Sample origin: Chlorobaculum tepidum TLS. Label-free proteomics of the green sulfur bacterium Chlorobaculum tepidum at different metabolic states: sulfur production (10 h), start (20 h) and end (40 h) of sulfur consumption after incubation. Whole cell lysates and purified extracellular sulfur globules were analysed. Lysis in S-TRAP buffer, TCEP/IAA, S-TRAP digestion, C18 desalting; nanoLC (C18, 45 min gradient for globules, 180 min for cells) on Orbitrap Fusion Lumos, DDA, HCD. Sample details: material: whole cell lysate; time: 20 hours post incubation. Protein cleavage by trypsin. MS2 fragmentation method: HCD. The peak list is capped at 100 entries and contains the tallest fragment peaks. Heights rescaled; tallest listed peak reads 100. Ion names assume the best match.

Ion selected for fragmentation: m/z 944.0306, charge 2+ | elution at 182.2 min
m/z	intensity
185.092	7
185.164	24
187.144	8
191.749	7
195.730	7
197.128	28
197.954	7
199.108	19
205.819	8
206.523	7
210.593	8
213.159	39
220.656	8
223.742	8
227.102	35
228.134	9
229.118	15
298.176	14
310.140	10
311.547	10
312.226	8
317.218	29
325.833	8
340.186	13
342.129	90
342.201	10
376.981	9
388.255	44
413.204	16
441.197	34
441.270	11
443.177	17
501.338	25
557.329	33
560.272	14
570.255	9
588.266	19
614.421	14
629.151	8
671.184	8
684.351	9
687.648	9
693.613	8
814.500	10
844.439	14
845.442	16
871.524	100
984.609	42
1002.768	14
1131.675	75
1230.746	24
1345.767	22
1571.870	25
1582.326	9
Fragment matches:
- y3 +GLK, 317.218
- y4 +A, 388.255
- y5 +L, 501.338
- y6 +I, 614.421
- y8 +EA, 814.500
- y9 +G, 871.524
- y10 +I, 984.609
- y11 +F, 1131.675
- y12 +V, 1230.746
- y13 +D, 1345.767
- y15 +PE, 1571.870
- y11-H2O++, 557.329
- b2-H2O, 197.128
- b3-H2O, 298.176
- a2, 187.144
- int. TP, 199.108
- int. PE, 227.102
- int. PED, 342.129
- int. PEDV, 441.197
- int. TPED, 443.177
- int. PEDVF, 588.266
Peptide call: ITTPEDVFIGEAILAGLK
Match probability: 0.99
Mods: none
Molecular formula: C87H143N19O27
Mass error: +3.5 ppm
Matched intensity: 66%
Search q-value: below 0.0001
Precursor neutral mass: 1886.047 Da